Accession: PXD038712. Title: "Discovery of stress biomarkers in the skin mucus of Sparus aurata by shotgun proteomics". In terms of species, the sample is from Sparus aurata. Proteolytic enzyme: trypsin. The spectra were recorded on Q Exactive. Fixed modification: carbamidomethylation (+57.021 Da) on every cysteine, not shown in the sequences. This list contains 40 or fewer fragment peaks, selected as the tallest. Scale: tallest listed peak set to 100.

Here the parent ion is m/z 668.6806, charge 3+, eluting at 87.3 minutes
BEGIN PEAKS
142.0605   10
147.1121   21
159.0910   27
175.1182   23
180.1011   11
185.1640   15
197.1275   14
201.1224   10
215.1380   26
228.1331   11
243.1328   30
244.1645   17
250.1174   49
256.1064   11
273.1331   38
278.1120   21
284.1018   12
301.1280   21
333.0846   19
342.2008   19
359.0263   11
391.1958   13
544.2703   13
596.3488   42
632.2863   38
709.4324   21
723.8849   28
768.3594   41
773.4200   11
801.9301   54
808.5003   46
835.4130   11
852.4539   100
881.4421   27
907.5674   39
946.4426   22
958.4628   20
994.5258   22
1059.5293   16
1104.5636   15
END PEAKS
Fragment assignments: 175.1182 = y(1), 1104.5636 = y(10), 723.8849 = y(13)++, 773.4200 = y(14)++, 801.9301 = y(15)++, 852.4539 = y(16)++, 301.1280 = b(2), 544.2703 = y(10)-NH3++, 284.1018 = b(2)-NH3, 273.1331 = a(2), 159.0910 = immonium W
Top candidate: NWTGVSVRPPSYEGTVVR 90%
Chemical formula: C89H138N26O27; Monoisotopic mass: 2003.0225 Da; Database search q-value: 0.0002; Stretches of unproven order: N1-W2, S6-R8, P9-V17